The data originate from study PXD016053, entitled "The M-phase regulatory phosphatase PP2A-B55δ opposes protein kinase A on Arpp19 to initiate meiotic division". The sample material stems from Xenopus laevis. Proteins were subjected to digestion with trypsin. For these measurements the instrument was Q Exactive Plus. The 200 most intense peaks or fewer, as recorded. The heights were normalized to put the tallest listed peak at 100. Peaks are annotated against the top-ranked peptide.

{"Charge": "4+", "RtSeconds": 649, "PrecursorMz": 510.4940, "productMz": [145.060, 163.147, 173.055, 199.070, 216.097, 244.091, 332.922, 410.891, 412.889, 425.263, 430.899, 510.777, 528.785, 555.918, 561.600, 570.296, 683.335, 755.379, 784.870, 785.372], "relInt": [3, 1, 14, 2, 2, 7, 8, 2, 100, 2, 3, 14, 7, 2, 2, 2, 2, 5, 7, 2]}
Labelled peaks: 425.26 y3, 755.38 y6, 570.30 y9++, 784.87 y13++, 561.60 y14+++, 173.06 b2, 244.09 b3, 683.34 y11-NH3++, 145.06 a2, 216.10 a3, 785.37 y13++ isotope
Possible sequences: {"DGALNGEQDKQQSNEHLR": "very likely, 90%"}
PTMs: none
Calculated mass: 2037.9464 Da
Share of listed intensity explained: 26%
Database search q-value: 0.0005
Observed mass: 2037.947 Da
Residues the ladder does not order: D1-G2, G6-D9, K10-Q12, S13-E15, H16-R18